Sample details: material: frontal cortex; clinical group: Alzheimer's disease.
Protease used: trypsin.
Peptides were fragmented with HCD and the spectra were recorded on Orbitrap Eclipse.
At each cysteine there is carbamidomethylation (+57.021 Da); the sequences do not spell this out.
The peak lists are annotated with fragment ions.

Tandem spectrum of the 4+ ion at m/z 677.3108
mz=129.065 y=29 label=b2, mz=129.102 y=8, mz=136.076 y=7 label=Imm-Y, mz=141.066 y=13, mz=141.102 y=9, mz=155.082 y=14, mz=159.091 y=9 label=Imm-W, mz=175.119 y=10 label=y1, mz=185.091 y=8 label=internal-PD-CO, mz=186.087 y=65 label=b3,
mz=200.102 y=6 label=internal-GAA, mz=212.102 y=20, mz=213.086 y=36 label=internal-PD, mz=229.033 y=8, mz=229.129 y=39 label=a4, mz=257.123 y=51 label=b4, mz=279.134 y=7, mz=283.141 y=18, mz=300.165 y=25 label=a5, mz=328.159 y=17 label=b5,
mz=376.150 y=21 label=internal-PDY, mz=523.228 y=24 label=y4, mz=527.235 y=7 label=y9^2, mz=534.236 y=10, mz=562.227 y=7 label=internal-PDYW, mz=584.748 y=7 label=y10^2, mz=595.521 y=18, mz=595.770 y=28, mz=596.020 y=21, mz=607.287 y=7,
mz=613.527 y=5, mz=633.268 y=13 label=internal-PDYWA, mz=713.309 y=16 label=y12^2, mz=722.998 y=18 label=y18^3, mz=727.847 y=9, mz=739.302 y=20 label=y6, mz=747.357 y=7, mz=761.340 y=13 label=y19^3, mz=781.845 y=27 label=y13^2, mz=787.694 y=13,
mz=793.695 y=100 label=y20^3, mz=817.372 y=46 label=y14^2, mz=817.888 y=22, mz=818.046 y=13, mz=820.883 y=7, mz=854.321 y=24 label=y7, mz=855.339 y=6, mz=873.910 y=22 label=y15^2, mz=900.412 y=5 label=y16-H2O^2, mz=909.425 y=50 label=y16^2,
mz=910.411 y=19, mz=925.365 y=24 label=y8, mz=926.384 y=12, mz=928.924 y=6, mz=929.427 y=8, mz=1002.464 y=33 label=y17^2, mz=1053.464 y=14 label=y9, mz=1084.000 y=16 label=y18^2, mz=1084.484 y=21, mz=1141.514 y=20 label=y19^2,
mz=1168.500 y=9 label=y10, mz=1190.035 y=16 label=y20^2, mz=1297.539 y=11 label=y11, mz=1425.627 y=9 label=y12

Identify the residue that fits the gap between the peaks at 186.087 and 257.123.
Gap of 71.036 observed, consistent with residue mass 71.037 for alanine (A).

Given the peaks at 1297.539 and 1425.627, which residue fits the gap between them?
A difference of 128.088 is observed; it matches lysine (K), residue mass 128.095.

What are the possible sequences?
AGGAAPDYWALAHKEDKADTDTSCR, 99%

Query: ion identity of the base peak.
m/z 793.695 is assigned as y20^3, that is, the last 20 residues (PDYWALAHKEDKADTDTSCR), charge 3+.

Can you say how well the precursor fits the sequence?
Theory gives m/z 677.3108; the error is then 0.0 ppm.

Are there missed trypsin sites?
2 (after K14 and K17).